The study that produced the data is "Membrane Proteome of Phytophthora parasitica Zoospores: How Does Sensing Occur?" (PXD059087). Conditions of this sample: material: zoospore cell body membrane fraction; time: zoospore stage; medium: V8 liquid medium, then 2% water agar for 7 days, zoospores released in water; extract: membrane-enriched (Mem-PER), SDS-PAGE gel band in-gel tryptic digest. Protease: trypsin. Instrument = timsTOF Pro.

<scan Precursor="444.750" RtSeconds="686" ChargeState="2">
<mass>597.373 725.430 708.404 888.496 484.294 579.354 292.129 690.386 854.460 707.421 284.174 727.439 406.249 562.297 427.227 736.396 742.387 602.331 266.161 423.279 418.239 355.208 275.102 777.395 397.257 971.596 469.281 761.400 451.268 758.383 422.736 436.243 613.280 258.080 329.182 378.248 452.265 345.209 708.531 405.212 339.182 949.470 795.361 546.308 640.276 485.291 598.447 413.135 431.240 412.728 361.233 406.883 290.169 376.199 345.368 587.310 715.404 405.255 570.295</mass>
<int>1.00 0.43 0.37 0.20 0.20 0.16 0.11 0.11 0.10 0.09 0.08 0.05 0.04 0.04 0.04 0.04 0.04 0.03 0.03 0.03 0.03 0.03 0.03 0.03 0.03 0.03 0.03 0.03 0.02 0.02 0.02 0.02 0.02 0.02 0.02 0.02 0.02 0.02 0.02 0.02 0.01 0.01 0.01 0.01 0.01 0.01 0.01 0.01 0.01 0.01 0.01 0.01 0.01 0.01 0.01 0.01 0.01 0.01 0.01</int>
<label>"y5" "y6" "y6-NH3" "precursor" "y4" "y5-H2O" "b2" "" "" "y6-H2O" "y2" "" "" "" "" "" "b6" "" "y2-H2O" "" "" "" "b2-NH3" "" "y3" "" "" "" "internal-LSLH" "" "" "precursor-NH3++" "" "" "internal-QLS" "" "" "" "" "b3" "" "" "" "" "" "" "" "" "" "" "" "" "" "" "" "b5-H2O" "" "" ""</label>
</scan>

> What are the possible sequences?
YQLSLHK [90%] or YQLSIHK [5%]